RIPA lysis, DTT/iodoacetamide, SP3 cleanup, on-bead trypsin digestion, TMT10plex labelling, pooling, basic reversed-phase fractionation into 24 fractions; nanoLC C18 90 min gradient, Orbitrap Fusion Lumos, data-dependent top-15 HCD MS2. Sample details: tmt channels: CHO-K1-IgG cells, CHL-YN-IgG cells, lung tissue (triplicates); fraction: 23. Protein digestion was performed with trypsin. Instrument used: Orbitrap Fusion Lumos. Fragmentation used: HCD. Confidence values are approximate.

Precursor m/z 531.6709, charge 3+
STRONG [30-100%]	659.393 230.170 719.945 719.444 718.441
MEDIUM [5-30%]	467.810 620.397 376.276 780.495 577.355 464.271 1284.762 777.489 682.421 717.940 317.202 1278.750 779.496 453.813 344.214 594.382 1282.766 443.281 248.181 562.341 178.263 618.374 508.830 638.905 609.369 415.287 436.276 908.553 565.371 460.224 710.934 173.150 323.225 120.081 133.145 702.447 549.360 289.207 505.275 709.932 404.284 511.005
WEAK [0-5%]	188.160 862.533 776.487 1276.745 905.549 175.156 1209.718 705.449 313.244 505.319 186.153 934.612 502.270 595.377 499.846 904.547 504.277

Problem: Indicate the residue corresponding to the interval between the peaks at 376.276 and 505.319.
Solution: The match is glutamate (E): gap 129.043, residue mass 129.043.

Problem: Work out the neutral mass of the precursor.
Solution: 1591.991 Da = 3 × (m/z − 1.00728).

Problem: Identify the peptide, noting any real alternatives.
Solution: [+229.1629]-SFLK[+229.1629]PGEK[+229.1629] (confidence 0.99)

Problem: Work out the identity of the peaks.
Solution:
* 376.276 = y1
* 505.319 = y2
* 562.341 = y3
* 659.393 = y4
* 508.830 = y5++
* 565.371 = y6++
* 638.905 = y7++
* 317.202 = b1
* 464.271 = b2
* 577.355 = b3
* 934.612 = b4
* 467.810 = b4++
* 609.369 = b7++
* 289.207 = a1
* 436.276 = a2
* 549.360 = a3
* 120.081 = imm F
* 230.170 = tag ion

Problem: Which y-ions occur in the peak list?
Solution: y1, y2, y3, y4, y5, y6 and y7.

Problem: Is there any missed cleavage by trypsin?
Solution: Zero.

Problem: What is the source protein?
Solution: Paraspeckle component 1 (Pspc1, G3HDG6), residues 68 to 75.

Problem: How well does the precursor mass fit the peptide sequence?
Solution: Calculation gives m/z 531.6708, hence an error of +0.2 ppm.